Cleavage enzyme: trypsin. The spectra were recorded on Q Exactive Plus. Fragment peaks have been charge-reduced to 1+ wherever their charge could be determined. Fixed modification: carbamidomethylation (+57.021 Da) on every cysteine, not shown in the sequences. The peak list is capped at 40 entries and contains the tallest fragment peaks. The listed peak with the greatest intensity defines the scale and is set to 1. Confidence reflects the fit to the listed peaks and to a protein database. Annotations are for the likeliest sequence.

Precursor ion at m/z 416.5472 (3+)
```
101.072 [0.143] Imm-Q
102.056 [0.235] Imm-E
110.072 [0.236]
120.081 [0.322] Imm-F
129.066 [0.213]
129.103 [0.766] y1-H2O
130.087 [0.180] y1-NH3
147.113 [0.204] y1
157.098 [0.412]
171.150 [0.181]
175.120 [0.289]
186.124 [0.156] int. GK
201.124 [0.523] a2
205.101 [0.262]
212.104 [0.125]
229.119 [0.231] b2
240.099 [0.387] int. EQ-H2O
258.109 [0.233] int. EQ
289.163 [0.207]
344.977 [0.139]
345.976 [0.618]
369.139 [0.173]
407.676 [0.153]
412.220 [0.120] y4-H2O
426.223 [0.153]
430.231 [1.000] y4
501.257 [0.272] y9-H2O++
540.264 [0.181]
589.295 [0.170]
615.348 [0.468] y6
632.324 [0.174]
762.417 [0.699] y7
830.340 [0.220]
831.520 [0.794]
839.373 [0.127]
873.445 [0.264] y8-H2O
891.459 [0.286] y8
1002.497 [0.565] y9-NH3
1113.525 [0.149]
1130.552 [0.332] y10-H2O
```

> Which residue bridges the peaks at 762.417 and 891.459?
The gap comes to 129.042. The residue that fits is glutamate (E), residue mass 129.043.

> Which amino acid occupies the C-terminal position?
It is lysine (K).

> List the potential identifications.
VEQEFGKPGEK [secure, 99%]

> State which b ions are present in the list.
b2.

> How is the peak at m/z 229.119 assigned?
The ion b2 accounts for m/z 229.119: the first 2 residues (VE), charge 1+.

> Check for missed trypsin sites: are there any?
Missed sites: 0.

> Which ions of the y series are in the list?
y1, y4, y6, y7 and y8.